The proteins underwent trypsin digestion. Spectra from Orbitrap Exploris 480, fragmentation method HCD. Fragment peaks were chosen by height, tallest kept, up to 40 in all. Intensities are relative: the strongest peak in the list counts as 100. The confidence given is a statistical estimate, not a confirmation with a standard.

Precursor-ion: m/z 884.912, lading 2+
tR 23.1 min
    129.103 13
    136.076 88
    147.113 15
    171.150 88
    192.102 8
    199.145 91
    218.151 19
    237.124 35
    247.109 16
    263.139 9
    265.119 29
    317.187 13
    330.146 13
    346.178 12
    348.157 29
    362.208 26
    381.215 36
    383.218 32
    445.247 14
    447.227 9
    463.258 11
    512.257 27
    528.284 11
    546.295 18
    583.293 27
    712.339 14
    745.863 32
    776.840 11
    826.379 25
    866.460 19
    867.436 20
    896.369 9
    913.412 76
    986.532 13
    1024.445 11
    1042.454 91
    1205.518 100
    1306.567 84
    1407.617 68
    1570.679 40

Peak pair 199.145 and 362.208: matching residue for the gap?
A residue mass of 163.063, that of tyrosine (Y), matches the observed gap of 163.063.

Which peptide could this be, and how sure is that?
VVYTTYESNEAMYAK
ID confidence: 99%

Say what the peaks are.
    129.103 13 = y1-18
    136.076 88 = immonium Y
    147.113 15 = y1
    171.150 88 = a2
    192.102 8 = unassigned
    199.145 91 = b2
    218.151 19 = y2
    237.124 35 = YT-28 internal
    247.109 16 = YT-18 internal
    263.139 9 = VY internal
    265.119 29 = YT internal
    317.187 13 = unassigned
    330.146 13 = unassigned
    346.178 12 = unassigned
    348.157 29 = unassigned
    362.208 26 = b3
    381.215 36 = y3
    383.218 32 = unassigned
    445.247 14 = b4-18
    447.227 9 = unassigned
    463.258 11 = b4
    512.257 27 = y4
    528.284 11 = unassigned
    546.295 18 = b5-18
    583.293 27 = y5
    712.339 14 = y6
    745.863 32 = unassigned
    776.840 11 = y13-18^2
    826.379 25 = y7
    866.460 19 = unassigned
    867.436 20 = unassigned
    896.369 9 = unassigned
    913.412 76 = y8
    986.532 13 = unassigned
    1024.445 11 = y9-18
    1042.454 91 = y9
    1205.518 100 = y10
    1306.567 84 = y11
    1407.617 68 = y12
    1570.679 40 = y13

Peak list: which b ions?
b2, b3 and b4.